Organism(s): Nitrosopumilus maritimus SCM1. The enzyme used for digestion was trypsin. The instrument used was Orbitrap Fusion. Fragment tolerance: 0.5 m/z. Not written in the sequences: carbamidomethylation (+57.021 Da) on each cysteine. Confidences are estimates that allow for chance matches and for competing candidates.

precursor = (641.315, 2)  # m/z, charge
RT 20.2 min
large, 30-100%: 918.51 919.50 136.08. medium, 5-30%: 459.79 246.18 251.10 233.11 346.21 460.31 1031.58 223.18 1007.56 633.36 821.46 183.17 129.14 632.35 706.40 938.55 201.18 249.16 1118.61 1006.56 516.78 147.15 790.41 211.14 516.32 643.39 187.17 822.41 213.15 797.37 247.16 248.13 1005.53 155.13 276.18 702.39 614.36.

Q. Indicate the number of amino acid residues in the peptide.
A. The peptide is 11 residues long.

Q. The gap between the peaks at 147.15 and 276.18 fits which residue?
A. The two peaks differ by 129.03; this matches glutamate (E), residue mass 129.04.

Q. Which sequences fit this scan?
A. YSLPDSTLEEK (prob. 0.99)

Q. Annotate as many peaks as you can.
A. 147.15 y1 | 276.18 y2 | 706.40 y6 | 821.46 y7 | 918.51 y8 | 459.79 y8++ | 1031.58 y9 | 516.32 y9++ | 1118.61 y10 | 251.10 b2 | 1006.56 b9 | 129.14 y1-H2O | 233.11 b2-H2O | 346.21 b3-H2O | 223.18 a2 | 632.35 p-H2O++ | 822.41 y7 13C | 919.50 y8 13C

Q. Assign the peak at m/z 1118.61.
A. At m/z 1118.61: y10, corresponding to the last 10 residues (SLPDSTLEEK), charge 1+.

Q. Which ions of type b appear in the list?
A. b2 and b9.

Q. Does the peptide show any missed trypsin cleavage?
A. The peptide contains none.